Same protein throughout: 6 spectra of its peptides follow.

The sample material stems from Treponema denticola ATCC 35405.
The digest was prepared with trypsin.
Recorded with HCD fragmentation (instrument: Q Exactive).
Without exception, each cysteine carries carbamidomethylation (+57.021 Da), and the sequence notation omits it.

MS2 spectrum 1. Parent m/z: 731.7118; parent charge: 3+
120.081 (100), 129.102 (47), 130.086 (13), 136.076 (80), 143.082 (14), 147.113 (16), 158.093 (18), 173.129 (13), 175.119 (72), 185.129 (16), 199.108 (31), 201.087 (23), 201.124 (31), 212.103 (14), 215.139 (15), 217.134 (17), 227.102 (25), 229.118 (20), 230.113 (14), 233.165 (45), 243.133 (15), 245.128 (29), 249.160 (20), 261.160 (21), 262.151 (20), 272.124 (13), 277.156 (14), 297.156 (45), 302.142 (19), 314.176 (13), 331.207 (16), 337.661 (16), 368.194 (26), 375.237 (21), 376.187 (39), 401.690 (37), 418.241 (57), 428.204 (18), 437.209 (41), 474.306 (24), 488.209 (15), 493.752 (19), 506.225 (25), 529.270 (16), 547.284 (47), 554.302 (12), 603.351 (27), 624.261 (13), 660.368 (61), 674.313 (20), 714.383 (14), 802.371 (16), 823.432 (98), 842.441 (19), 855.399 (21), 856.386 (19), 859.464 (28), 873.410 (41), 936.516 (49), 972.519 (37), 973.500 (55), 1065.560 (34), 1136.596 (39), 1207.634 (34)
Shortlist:
* QTEFPAQALAAELYIESGVR (confidence 0.99)
Assignments:
- 175.119: y(1)
- 331.207: y(3)
- 418.241: y(4)
- 547.284: y(5)
- 660.368: y(6)
- 823.432: y(7)
- 936.516: y(8)
- 1065.560: y(9)
- 1136.596: y(10)
- 1207.634: y(11)
- 230.113: b(2)
- 506.225: b(4)
- 674.313: b(6)
- 802.371: b(7)
- 873.410: b(8)
- 158.093: y(1)-NH3
- 529.270: y(5)-H2O
- 973.500: y(18)-H2O²⁺
- 212.103: b(2)-H2O
- 855.399: b(8)-H2O
- 856.386: b(8)-NH3
- 143.082: int AA
- 185.129: int AL
- 201.087: int AE
- 215.139: int EL-CO
- 217.134: int FP-CO
- 243.133: int EL
- 245.128: int FP
- 249.160: int LY-CO
- 272.124: int AAE
- 277.156: int LY
- 297.156: int PAQ
- 368.194: int PAQA
- 120.081: imm F
- 136.076: imm Y

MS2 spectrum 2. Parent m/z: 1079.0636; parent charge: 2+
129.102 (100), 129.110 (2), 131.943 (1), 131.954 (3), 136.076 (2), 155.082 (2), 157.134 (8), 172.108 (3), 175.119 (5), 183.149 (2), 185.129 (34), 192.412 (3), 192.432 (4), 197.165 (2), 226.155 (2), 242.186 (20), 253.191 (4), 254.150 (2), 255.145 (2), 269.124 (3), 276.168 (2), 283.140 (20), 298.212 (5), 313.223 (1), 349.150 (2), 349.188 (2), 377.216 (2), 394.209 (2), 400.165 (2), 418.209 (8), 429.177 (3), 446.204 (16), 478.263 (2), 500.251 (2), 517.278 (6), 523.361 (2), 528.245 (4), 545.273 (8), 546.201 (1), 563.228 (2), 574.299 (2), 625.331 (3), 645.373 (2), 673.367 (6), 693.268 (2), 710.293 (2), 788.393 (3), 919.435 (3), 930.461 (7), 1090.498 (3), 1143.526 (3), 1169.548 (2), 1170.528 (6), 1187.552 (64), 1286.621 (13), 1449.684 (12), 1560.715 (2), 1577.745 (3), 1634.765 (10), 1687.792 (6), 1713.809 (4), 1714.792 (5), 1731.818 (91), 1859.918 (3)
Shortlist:
* IAIKPGQYVPGNMYFTTTR (confidence 0.99)
Assignments:
- 175.119: y(1)
- 276.168: y(2)
- 377.216: y(3)
- 478.263: y(4)
- 625.331: y(5)
- 788.393: y(6)
- 919.435: y(7)
- 1090.498: y(9)
- 1187.552: y(10)
- 1286.621: y(11)
- 1449.684: y(12)
- 1577.745: y(13)
- 1634.765: y(14)
- 1731.818: y(15)
- 1859.918: y(16)
- 930.461: y(16)²⁺
- 185.129: b(2)
- 298.212: b(3)
- 523.361: b(5)
- 1169.548: y(10)-H2O
- 1170.528: y(10)-NH3
- 1560.715: y(13)-NH3
- 1713.809: y(15)-H2O
- 1714.792: y(15)-NH3
- 157.134: a(2)
- 155.082: int PG
- 226.155: int KP
- 242.186: int IK
- 254.150: int VPG
- 269.124: int PGN
- 283.140: int PGQ
- 313.223: int AIK
- 349.150: int GQY
- 400.165: int PGNM
- 446.204: int PGQY
- 545.273: int PGQYV
- 563.228: int PGNMY
- 710.293: int PGNMYF
- 136.076: imm Y

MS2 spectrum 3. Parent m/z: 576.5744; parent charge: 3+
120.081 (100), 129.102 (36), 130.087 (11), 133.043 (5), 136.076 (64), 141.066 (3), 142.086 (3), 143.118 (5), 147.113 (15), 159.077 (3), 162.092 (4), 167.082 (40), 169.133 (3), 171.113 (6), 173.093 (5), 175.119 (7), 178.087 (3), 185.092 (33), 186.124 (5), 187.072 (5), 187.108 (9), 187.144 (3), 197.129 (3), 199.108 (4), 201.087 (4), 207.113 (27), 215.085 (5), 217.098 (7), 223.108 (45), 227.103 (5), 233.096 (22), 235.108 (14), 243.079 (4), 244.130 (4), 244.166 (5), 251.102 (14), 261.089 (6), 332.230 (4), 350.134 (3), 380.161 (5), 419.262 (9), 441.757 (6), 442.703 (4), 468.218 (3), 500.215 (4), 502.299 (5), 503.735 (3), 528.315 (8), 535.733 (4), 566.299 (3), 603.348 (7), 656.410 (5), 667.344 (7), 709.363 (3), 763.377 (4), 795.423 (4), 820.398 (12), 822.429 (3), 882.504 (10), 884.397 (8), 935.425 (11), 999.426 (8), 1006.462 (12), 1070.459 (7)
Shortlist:
* EMFSYADGCTM[Oxidation]SGKK (confidence 0.99)
Assignments:
- 147.113: y(1)
- 332.230: y(3)
- 419.262: y(4)
- 566.299: y(5)
- 667.344: y(6)
- 884.397: y(8)
- 442.703: y(8)²⁺
- 999.426: y(9)
- 500.215: y(9)²⁺
- 1070.459: y(10)
- 535.733: y(10)²⁺
- 261.089: b(2)
- 129.102: y(1)-H2O
- 130.087: y(1)-NH3
- 502.299: y(5)-CH4SO
- 603.348: y(6)-CH4SO
- 763.377: y(7)-CH4SO
- 820.398: y(8)-CH4SO
- 935.425: y(9)-CH4SO
- 468.218: y(9)-CH4SO²⁺
- 1006.462: y(10)-CH4SO
- 503.735: y(10)-CH4SO²⁺
- 243.079: b(2)-H2O
- 233.096: a(2)
- 380.161: a(3)
- 159.077: int AD-CO
- 186.124: int GK
- 187.072: int AD
- 207.113: int FS-CO
- 217.098: int FS-H2O
- 223.108: int SY-CO
- 235.108: int FS
- 251.102: int SY
- 350.134: int YAD
- 120.081: imm F
- 133.043: imm C(cam)
- 136.076: imm Y

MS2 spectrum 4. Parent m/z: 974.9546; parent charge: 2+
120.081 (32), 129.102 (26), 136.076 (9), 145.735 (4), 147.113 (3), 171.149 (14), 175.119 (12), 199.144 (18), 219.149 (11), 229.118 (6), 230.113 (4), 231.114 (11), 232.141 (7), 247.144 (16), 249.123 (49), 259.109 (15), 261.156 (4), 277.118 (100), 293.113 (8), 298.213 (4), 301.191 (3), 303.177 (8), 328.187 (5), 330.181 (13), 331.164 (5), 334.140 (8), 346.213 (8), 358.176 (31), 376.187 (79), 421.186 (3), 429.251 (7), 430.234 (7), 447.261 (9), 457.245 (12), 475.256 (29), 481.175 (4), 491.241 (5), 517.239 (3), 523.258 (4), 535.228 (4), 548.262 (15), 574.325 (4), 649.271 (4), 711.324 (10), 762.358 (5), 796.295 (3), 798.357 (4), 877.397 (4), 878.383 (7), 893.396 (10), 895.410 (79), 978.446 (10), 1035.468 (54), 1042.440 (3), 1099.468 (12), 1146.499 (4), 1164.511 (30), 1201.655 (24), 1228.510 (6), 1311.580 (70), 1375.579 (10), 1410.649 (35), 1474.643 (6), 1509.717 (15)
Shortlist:
* EFVVVFEGM[Oxidation]PSYGGMAGR (confidence 0.99)
Assignments:
- 175.119: y(1)
- 232.141: y(2)
- 303.177: y(3)
- 491.241: y(5)
- 548.262: y(6)
- 711.324: y(7)
- 798.357: y(8)
- 895.410: y(9)
- 1042.440: y(10)
- 1099.468: y(11)
- 1228.510: y(12)
- 1375.579: y(13)
- 1474.643: y(14)
- 277.118: b(2)
- 376.187: b(3)
- 475.256: b(4)
- 574.325: b(5)
- 877.397: y(9)-H2O
- 878.383: y(9)-NH3
- 978.446: y(10)-CH4SO
- 1035.468: y(11)-CH4SO
- 1164.511: y(12)-CH4SO
- 1311.580: y(13)-CH4SO
- 1410.649: y(14)-CH4SO
- 1509.717: y(15)-CH4SO
- 259.109: b(2)-H2O
- 358.176: b(3)-H2O
- 457.245: b(4)-H2O
- 249.123: a(2)
- 447.261: a(4)
- 171.149: int VV-CO
- 199.144: int VV
- 219.149: int FV-CO
- 247.144: int FV
- 298.213: int VVV
- 334.140: int FEG
- 346.213: int FVV
- 481.175: int FEGM[Oxidation]
- 120.081: imm F
- 136.076: imm Y

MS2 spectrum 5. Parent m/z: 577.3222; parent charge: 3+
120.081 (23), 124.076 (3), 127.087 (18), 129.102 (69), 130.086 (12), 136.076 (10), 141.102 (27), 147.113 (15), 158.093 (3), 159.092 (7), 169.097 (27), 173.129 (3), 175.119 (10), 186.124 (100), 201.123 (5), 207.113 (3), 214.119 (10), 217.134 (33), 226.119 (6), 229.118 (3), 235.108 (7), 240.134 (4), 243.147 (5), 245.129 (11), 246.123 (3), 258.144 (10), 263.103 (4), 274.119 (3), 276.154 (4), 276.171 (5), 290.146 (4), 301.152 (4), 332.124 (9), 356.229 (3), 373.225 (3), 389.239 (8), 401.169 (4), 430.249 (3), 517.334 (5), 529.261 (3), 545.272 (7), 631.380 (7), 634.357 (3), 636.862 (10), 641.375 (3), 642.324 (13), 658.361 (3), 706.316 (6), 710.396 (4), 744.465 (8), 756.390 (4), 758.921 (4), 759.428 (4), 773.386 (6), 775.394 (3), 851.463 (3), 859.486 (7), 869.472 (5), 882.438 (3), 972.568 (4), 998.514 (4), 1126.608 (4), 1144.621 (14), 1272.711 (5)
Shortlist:
* NVPFKGDIDLNKLEK (confidence 0.99)
Assignments:
- 147.113: y(1)
- 276.154: y(2)
- 389.239: y(3)
- 517.334: y(4)
- 631.380: y(5)
- 744.465: y(6)
- 859.486: y(7)
- 430.249: y(7)²⁺
- 972.568: y(8)
- 1144.621: y(10)
- 1272.711: y(11)
- 636.862: y(11)²⁺
- 710.396: y(12)²⁺
- 758.921: y(13)²⁺
- 214.119: b(2)
- 129.102: y(1)-H2O
- 130.086: y(1)-NH3
- 258.144: y(2)-H2O
- 1126.608: y(10)-H2O
- 186.124: a(2)
- 201.123: int DI-CO
- 217.134: int PF-CO
- 229.118: int DI
- 243.147: int NK
- 245.129: int PF
- 276.171: int FK
- 301.152: int KGD
- 356.229: int LNK
- 373.225: int PFK
- 401.169: int GDID
- 545.272: int PFKGD
- 658.361: int PFKGDI
- 120.081: imm F
- 759.428: y(13)²⁺ M+1

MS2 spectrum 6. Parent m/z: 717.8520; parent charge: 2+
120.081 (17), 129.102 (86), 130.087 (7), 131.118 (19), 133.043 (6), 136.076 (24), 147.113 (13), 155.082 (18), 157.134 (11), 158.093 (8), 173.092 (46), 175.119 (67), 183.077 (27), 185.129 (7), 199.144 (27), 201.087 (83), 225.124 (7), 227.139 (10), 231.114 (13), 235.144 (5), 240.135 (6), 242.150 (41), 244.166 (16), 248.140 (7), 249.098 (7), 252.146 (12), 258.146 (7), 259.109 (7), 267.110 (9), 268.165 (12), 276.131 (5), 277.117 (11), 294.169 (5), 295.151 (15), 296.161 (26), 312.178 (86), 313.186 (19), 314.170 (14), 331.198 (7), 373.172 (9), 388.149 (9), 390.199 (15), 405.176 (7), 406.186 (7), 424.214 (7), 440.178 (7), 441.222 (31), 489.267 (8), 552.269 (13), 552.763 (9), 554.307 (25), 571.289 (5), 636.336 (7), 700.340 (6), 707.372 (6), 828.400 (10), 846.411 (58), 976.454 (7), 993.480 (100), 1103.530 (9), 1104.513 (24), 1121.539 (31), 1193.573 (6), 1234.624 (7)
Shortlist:
* EALQFEYIEHR (confidence 0.99)
Assignments:
- 175.119: y(1)
- 312.178: y(2)
- 441.222: y(3)
- 554.307: y(4)
- 846.411: y(6)
- 993.480: y(7)
- 1121.539: y(8)
- 1234.624: y(9)
- 201.087: b(2)
- 314.170: b(3)
- 158.093: y(1)-NH3
- 294.169: y(2)-H2O
- 295.151: y(2)-NH3
- 828.400: y(6)-H2O
- 976.454: y(7)-NH3
- 1103.530: y(8)-H2O
- 1104.513: y(8)-NH3
- 552.269: y(8)-H2O²⁺
- 552.763: y(8)-NH3²⁺
- 183.077: b(2)-H2O
- 296.161: b(3)-H2O
- 571.289: b(5)-H2O
- 173.092: a(2)
- 157.134: int AL-CO
- 185.129: int AL
- 242.150: int LQ
- 249.098: int EH-H2O
- 259.109: int FE-H2O
- 267.110: int EH
- 277.117: int FE
- 313.186: int ALQ
- 405.176: int QFE
- 120.081: imm F
- 136.076: imm Y

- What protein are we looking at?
  Tyrosine phenol-lyase (tpl, Q73NN4).

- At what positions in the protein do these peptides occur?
  IAIKPGQYVPGNMYFTTTR (112-130), NVPFKGDIDLNKLEK (154-168), EMFSYADGCTMSGKK (246-260), EFVVVFEGMPSYGGMAGR (283-300), EALQFEYIEHR (311-321), QTEFPAQALAAELYIESGVR (361-380).

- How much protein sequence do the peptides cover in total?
  Coverage by residue: 98 of 459 (21%).